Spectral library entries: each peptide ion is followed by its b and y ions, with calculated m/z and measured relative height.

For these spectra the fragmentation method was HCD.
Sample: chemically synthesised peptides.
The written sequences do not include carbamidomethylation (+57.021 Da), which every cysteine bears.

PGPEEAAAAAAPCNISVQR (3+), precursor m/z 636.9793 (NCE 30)
```text
175.119; 13 y1
487.248; 73 y8++
489.278; 20 y4
510.219; 5 b5
522.766; 8 y9++
581.257; 5 b6
652.294; 17 b7
716.405; 22 y6
723.331; 36 b8
794.368; 45 b9
865.405; 41 b10
876.436; 18 y7
936.442; 19 b11
973.488; 100 y8
1044.526; 8 y9
```

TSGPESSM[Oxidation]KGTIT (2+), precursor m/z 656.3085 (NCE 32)
```text
120.066; 38 y1
189.087; 40 b2
233.150; 52 y2
246.108; 7 b3
343.161; 9 b4
472.204; 14 b5
485.232; 4 y9++
489.713; 14 b10++
519.314; 24 y5
533.758; 100 y10++
540.237; 17 b11++
559.236; 4 b6
562.269; 35 y11++
596.779; 11 b12++
605.785; 4 y12++
646.268; 2 b7
666.349; 15 y6
753.381; 39 y7
840.413; 67 y8
921.398; 7 b9
969.456; 25 y9
978.420; 21 b10
1066.509; 17 y10
1079.467; 57 b11
1123.530; 26 y11
1192.551; 6 b12
```

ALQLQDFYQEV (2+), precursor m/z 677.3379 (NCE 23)
```text
118.086; 50 y1
185.128; 17 b2
247.129; 76 y2
313.187; 100 b3
375.187; 66 y3
426.271; 49 b4
538.251; 43 y4
554.330; 58 b5
669.357; 31 b6
816.425; 85 b7
979.488; 89 b8
1107.547; 91 b9
1236.589; 28 b10
```

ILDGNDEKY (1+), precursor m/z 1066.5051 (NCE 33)
```text
227.175; 34 b2
310.176; 89 y2
342.202; 28 b3
399.224; 9 b4
439.219; 39 y3
513.267; 15 b5
554.246; 37 y4
628.294; 60 b6
668.289; 19 y5
725.310; 100 y6
757.336; 31 b7
840.337; 62 y7
885.431; 32 b8
953.421; 33 y8
```

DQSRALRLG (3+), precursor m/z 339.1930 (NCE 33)
```text
189.123; 7 y2
229.658; 1 y4++
244.093; 3 b2
265.176; 1 y5++
343.227; 14 y6++
345.224; 32 y3
386.743; 100 y7++
450.772; 16 y8++
458.309; 17 y4
529.346; 23 y5
```

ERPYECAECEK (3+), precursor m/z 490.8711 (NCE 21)
```text
147.113; 2 y1
276.155; 2 y2
283.118; 6 y4++
286.151; 10 b2
318.637; 13 y5++
338.158; 24 b5++
398.652; 44 y6++
418.174; 29 b6++
436.186; 26 y3
453.692; 13 b7++
463.173; 4 y7++
518.214; 5 b8++
546.267; 21 b4
565.229; 72 y4
593.231; 12 y9++
636.266; 100 y5
675.310; 46 b5
796.296; 61 y6
835.340; 10 b6
906.377; 5 b7
925.339; 2 y7
```

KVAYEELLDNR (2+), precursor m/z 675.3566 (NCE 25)
```text
175.119; 3 y1
228.171; 24 b2
289.162; 97 y2
299.208; 14 b3
404.189; 11 y3
462.271; 9 b4
517.273; 12 y4
561.775; 1 y9++
591.314; 9 b5
611.309; 3 y10++
630.357; 12 y5
720.356; 7 b6
759.400; 20 y6
833.440; 7 b7
888.442; 28 y7
946.524; 8 b8
1051.505; 34 y8
1061.551; 48 b9
1122.543; 100 y9
1175.594; 1 b10
1221.611; 31 y10
```